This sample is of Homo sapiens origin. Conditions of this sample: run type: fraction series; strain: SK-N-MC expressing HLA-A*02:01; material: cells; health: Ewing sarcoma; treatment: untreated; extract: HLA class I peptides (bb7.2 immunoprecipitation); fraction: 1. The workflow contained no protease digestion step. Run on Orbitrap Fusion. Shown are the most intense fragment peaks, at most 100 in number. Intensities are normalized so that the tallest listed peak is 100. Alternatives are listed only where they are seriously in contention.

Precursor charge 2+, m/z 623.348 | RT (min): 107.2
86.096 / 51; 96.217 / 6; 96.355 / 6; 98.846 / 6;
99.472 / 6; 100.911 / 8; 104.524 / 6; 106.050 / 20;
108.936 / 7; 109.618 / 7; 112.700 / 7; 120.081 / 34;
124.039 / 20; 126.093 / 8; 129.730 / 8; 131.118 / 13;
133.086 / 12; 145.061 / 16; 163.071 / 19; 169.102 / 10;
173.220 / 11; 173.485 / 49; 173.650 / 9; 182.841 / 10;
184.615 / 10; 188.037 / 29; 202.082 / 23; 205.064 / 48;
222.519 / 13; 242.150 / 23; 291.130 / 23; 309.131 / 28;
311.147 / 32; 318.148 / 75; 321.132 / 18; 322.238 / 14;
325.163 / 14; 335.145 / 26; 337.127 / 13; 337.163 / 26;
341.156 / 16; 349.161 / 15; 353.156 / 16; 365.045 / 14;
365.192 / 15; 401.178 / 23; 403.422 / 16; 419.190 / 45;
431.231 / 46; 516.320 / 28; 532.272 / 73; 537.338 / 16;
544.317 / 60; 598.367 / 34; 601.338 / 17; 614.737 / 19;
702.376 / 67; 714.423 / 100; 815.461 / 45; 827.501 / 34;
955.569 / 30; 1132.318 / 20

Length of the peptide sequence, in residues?
Number of residues: 13.

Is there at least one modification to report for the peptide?
The answer is yes: oxidation on M2.

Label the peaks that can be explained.
y1 +S 106.05 | y2 +G 163.07 | y4 +AG 291.13 | y5 +Q 419.19 | y6 +L 532.27 | y8 +GL 702.38 | y9 +L 815.46 | b2 +GM[Oxidation] 205.06 | b3 +L 318.15 | b4 +L 431.23 | b5 +L 544.32 | b6 +G 601.34 | b7 +L 714.42 | b8 +L 827.50 | b9 +Q 955.57 | y2-H2O 145.06 | y3-H2O 202.08 | y5-H2O 401.18 | b6-CH4SO 537.34 | a5 516.32 | LQ internal 242.15 | L/I immonium 86.10

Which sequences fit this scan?
GM[Oxidation]LLLGLLQAGGS, probability 99%